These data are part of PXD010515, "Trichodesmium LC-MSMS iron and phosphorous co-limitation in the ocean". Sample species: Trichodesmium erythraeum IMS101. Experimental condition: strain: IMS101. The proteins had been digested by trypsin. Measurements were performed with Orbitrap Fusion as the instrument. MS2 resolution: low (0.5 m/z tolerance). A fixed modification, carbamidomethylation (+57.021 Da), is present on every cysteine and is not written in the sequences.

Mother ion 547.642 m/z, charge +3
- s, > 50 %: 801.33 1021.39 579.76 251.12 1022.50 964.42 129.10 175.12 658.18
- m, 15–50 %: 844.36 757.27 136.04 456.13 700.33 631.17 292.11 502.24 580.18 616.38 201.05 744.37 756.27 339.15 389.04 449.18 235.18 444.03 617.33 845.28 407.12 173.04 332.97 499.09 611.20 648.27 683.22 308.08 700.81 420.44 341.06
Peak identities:
imm Y 136.04
y1 175.12
b7^2 339.15
y3 389.04
b8^2 420.44
b9^2 449.18
y4 502.24
y10^2 579.76
y5 631.17
y13^2 700.33
y6 744.37
y14^2 757.27
y7 801.33
y8 964.42
y9 1021.39
y9+i 1022.50
ID: KIAGLHGYGIEIVDR
Confidence: firm, 99%
Modified residues: none; Elemental formula: C74H121N21O21; Share of listed intensity explained: 48%; Bond coverage: 11 of 14; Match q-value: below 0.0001; From protein: Riboflavin biosynthesis protein RibBA (ribBA, Q10WC5); Location: 369-383; Order taken from the database: A3-L5, V13-D14